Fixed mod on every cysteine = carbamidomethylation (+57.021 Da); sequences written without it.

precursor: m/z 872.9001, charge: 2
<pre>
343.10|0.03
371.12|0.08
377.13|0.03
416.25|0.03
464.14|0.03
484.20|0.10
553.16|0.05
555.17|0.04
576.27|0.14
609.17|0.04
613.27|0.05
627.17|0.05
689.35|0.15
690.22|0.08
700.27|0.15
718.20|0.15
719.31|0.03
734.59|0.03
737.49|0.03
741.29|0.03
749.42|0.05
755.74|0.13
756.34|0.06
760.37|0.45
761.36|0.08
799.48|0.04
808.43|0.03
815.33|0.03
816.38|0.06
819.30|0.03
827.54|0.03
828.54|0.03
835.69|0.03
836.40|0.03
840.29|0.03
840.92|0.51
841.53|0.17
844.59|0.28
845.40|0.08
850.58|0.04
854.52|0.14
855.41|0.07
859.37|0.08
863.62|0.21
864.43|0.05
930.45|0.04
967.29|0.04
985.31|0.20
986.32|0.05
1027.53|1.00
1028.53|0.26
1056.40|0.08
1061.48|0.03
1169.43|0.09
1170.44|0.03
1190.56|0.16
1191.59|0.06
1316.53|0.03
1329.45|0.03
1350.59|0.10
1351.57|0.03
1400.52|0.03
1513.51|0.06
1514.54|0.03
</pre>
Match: FSCCYPAVALCALGR [very strong]
PTMs: only the fixed ones; Cleavages seen: 13 of 14; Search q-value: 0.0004; Stretches of unproven order: G14-R15
Ion assignments:
<pre>
343.10|0.03 = ?
371.12|0.08 = ?
377.13|0.03 = b3-H2O
416.25|0.03 = y4
464.14|0.03 = ?
484.20|0.10 = ?
553.16|0.05 = ?
555.17|0.04 = b4
576.27|0.14 = y5
609.17|0.04 = ?
613.27|0.05 = ?
627.17|0.05 = ?
689.35|0.15 = y6
690.22|0.08 = ?
700.27|0.15 = b5-H2O
718.20|0.15 = b5
719.31|0.03 = b5 isotope
734.59|0.03 = ?
737.49|0.03 = ?
741.29|0.03 = ?
749.42|0.05 = ?
755.74|0.13 = y13++
756.34|0.06 = ?
760.37|0.45 = y7
761.36|0.08 = y7 isotope
799.48|0.04 = y14++
808.43|0.03 = ?
815.33|0.03 = b6
816.38|0.06 = ?
819.30|0.03 = ?
827.54|0.03 = ?
828.54|0.03 = ?
835.69|0.03 = ?
836.40|0.03 = ?
840.29|0.03 = ?
840.92|0.51 = ?
841.53|0.17 = ?
844.59|0.28 = ?
845.40|0.08 = ?
850.58|0.04 = ?
854.52|0.14 = ?
855.41|0.07 = ?
859.37|0.08 = y8
863.62|0.21 = p-H2O++
864.43|0.05 = ?
930.45|0.04 = y9
967.29|0.04 = b8-H2O
985.31|0.20 = b8
986.32|0.05 = b8 isotope
1027.53|1.00 = y10
1028.53|0.26 = y10 isotope
1056.40|0.08 = b9
1061.48|0.03 = ?
1169.43|0.09 = b10
1170.44|0.03 = b10 isotope
1190.56|0.16 = y11
1191.59|0.06 = y11 isotope
1316.53|0.03 = ?
1329.45|0.03 = b11
1350.59|0.10 = y12
1351.57|0.03 = y12 isotope
1400.52|0.03 = b12
1513.51|0.06 = b13
1514.54|0.03 = b13 isotope
</pre>

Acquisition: The sample: run type: standard; material: synthetic tryptic peptide pool. Fragmentation by CID; spectra measured on Orbitrap Fusion ETD. Fragment tolerance: 0.5 m/z. Sample: chemically synthesised peptides.